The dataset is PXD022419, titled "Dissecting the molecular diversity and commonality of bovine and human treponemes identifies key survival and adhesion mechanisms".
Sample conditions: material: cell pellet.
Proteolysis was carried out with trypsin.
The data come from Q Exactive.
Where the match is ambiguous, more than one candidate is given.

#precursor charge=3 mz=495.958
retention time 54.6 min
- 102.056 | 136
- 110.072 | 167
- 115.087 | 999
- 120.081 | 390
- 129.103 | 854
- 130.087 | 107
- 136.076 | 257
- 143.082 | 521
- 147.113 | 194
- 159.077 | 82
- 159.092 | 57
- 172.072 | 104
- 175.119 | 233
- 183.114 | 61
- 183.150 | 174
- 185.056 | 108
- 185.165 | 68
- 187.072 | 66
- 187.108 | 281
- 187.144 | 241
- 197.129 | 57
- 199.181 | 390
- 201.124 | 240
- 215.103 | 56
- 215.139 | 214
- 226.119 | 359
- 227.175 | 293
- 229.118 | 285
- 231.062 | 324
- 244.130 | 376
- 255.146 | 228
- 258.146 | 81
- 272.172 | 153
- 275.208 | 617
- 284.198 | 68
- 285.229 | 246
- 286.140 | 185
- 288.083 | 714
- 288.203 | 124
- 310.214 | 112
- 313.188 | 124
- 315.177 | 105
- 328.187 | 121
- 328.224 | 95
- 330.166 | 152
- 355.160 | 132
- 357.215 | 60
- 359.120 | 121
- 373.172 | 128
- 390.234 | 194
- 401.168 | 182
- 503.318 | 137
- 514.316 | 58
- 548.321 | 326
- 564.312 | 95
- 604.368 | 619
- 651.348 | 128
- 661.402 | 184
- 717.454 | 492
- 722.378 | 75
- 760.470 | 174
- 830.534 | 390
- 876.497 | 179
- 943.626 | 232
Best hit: AADDGILLITLDKK
P(correct): 0.99
Runners-up: none
Theoretical neutral mass: 1484.8450 Da | Backbone bonds with an ion: 9 of 13 | Protein: M23ase beta-sheet core domain-containing protein (HMPREF9195_00171, A0AA87NPG7) | Position in protein: 57-70 | Precursor neutral mass: 1484.852 Da | Order not fixed by the main ion series: D3-I6
Fragment assignments: a2 (115.087), y1-H2O (129.103), internal DDG (288.083), y5 (604.368), y2 (275.208), b2 (143.082), y6 (717.454), y7 (830.534), y3-NH3²⁺ (187.108), y8 (943.626), y1 (147.113), y3 (390.234), internal DGI (286.140), internal DDGI (401.168), internal TLD (330.166), y4 (503.318), internal ADDG (359.120), internal LIT-H2O (310.214), y1-NH3 (130.087), internal LIT (328.224), internal GIL (284.198), internal LDK (357.215)